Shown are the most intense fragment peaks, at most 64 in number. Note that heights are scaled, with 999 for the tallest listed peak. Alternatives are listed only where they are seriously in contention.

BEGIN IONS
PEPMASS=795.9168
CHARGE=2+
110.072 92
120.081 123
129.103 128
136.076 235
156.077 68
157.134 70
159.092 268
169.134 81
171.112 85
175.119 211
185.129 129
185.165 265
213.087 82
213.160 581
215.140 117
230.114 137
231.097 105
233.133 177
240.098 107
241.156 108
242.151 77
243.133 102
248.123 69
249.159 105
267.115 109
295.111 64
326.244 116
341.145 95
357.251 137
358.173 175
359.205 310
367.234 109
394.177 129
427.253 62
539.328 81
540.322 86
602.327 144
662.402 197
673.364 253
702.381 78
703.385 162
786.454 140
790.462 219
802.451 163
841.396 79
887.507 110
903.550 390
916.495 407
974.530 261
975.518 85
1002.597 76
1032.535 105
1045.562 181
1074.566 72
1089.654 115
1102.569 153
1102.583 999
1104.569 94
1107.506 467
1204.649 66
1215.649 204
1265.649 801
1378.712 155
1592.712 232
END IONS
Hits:
#1 GTNNDSVIQGAFVIR (probable, 85%)
Chemical formula: C68H111N21O23; Theoretical neutral mass: 1589.8162 Da; From protein: Uncharacterized protein (SMACR_02671, A0A8S9A356); Protein positions: 330-344; Protein's organism: Sordaria macrospora
Explained peaks:
immonium F	120.081
y1	175.119
y6	662.402
y7	790.462
y8	903.550
y9	1002.597
y10	1089.654
y11	1204.649

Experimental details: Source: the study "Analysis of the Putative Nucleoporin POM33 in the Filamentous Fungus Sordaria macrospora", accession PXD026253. Derived from Sordaria macrospora. Experimental condition: material: mycelium; medium: biomalt maize medium (BMM), liquid; time: 3 days growth; extract: anti-TagRFP-T pulldown, in-gel tryptic digest. Enzyme used for proteolysis: trypsin. MS instrument: Q Exactive HF. Charge deconvolution was applied to those fragments whose charge was readable.